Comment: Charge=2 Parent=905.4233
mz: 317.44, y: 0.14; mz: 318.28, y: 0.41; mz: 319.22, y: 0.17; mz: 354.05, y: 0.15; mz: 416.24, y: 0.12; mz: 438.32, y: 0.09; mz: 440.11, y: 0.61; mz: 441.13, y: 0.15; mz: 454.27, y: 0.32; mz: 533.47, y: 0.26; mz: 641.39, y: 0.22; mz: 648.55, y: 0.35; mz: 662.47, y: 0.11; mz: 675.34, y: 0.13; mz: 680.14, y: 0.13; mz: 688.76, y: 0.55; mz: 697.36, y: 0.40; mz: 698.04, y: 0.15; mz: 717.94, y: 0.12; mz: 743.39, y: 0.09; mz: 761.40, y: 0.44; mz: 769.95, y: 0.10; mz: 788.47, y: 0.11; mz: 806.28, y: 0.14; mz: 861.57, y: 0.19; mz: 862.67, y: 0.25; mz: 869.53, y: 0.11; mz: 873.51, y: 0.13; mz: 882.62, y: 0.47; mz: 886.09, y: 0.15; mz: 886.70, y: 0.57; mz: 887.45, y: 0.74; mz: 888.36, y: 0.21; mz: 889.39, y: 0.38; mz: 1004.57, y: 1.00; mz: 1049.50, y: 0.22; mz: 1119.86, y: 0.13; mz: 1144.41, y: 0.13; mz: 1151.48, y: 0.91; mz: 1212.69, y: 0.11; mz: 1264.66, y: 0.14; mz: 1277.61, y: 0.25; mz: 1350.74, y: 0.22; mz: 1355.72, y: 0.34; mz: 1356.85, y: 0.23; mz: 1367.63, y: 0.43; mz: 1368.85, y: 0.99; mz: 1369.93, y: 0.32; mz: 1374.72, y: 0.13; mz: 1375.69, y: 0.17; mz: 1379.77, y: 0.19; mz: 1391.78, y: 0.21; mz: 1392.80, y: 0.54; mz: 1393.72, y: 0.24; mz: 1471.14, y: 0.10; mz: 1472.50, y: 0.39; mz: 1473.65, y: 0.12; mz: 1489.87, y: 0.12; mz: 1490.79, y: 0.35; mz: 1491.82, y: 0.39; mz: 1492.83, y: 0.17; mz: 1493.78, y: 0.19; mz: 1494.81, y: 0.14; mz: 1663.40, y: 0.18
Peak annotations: 317.44 [y3 +GIK], 533.47 [y5 +SE], 648.55 [y6 +D], 761.40 [y7 +L], 889.39 [y8 +Q], 1004.57 [y9 +D], 1151.48 [y10 +F], 1264.66 [y11 +L], 1379.77 [y12 +D], 806.28 [b7], 1049.50 [b9 +DQ], 1277.61 [b11 +LD], 1493.78 [b13 +SE], 743.39 [y7-H2O], 641.39 [b6-H2O], 788.47 [b7-H2O]
Suggested sequence: VSEDDLFDQLDSEGIK (very strong, 99%)
Modifications: none
Monoisotopic mass: 1808.8316 Da
Mass error: +0.2 ppm
Matched intensity: 28%
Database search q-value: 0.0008
Protein match: Proteasome-interacting protein CIC1 (CIC1, P38779)
Position in protein: 135-150
Precursor neutral mass: 1808.832 Da

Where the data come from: Source species: Saccharomyces cerevisiae. The sample: run type: fraction series; material: mother cells; time: one synchronized cell cycle from virgin G1 cells; fraction: 1. Digested with trypsin. Spectrometer: LTQ Orbitrap. The fragment scans are low resolution (about ±0.5 m/z).